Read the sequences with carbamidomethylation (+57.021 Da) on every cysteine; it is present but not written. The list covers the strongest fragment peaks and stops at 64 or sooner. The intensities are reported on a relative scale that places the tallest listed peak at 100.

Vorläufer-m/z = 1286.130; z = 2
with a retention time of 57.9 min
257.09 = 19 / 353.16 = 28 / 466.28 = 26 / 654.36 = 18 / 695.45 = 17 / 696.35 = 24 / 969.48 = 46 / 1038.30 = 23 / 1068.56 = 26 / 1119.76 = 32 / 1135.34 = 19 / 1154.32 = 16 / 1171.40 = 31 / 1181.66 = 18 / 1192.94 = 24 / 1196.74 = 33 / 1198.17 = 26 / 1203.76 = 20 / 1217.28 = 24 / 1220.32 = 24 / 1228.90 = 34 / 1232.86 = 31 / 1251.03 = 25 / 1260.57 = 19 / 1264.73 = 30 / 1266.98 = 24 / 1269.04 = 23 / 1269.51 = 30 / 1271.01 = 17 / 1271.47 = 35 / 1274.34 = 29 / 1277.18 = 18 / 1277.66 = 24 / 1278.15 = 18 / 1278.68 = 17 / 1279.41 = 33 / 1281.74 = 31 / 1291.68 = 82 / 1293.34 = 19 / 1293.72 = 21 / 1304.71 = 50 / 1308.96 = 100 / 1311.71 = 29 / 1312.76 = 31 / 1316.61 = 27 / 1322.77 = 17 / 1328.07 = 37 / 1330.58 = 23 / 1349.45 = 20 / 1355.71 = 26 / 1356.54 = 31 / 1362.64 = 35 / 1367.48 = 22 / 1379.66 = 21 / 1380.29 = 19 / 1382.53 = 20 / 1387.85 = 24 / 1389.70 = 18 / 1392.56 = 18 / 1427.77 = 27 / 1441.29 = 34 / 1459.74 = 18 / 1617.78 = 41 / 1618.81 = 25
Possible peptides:
1. QQILDDIQGTYDIVSDLTDQYK [90%]
Calculated mass: 2570.2388 Da
Share of listed intensity explained: 18%
Peak annotations:
257.09 = 19 = b2 / 353.16 = 28 = b3-NH3 / 466.28 = 26 = b4-NH3 / 654.36 = 18 = y5 / 695.45 = 17 = b6-H2O / 696.35 = 24 = b6-NH3 / 969.48 = 46 = y8 / 1038.30 = 23 = n/a / 1068.56 = 26 = y9 / 1119.76 = 32 = n/a / 1135.34 = 19 = n/a / 1154.32 = 16 = n/a / 1171.40 = 31 = n/a / 1181.66 = 18 = y10 / 1192.94 = 24 = n/a / 1196.74 = 33 = n/a / 1198.17 = 26 = n/a / 1203.76 = 20 = n/a / 1217.28 = 24 = n/a / 1220.32 = 24 = n/a / 1228.90 = 34 = n/a / 1232.86 = 31 = n/a / 1251.03 = 25 = n/a / 1260.57 = 19 = n/a / 1264.73 = 30 = n/a / 1266.98 = 24 = n/a / 1269.04 = 23 = n/a / 1269.51 = 30 = n/a / 1271.01 = 17 = n/a / 1271.47 = 35 = n/a / 1274.34 = 29 = n/a / 1277.18 = 18 = parent-H2O++ / 1277.66 = 24 = n/a / 1278.15 = 18 = n/a / 1278.68 = 17 = n/a / 1279.41 = 33 = n/a / 1281.74 = 31 = n/a / 1291.68 = 82 = n/a / 1293.34 = 19 = n/a / 1293.72 = 21 = n/a / 1304.71 = 50 = n/a / 1308.96 = 100 = n/a / 1311.71 = 29 = n/a / 1312.76 = 31 = n/a / 1316.61 = 27 = n/a / 1322.77 = 17 = n/a / 1328.07 = 37 = n/a / 1330.58 = 23 = n/a / 1349.45 = 20 = n/a / 1355.71 = 26 = n/a / 1356.54 = 31 = n/a / 1362.64 = 35 = n/a / 1367.48 = 22 = n/a / 1379.66 = 21 = n/a / 1380.29 = 19 = n/a / 1382.53 = 20 = n/a / 1387.85 = 24 = n/a / 1389.70 = 18 = n/a / 1392.56 = 18 = n/a / 1427.77 = 27 = n/a / 1441.29 = 34 = n/a / 1459.74 = 18 = y12 / 1617.78 = 41 = y14 / 1618.81 = 25 = y14 isotope

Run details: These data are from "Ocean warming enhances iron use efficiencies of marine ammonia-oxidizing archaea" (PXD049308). The sample was taken from Nitrosopumilus maritimus SCM1. Conditions of this sample: strain: SCM1; material: whole cells; medium: trace metal clean medium with 1 mM ammonia. Protease: trypsin. Instrument for these spectra: Orbitrap Fusion. Fragments were measured at unit resolution, so match them within 0.5 m/z.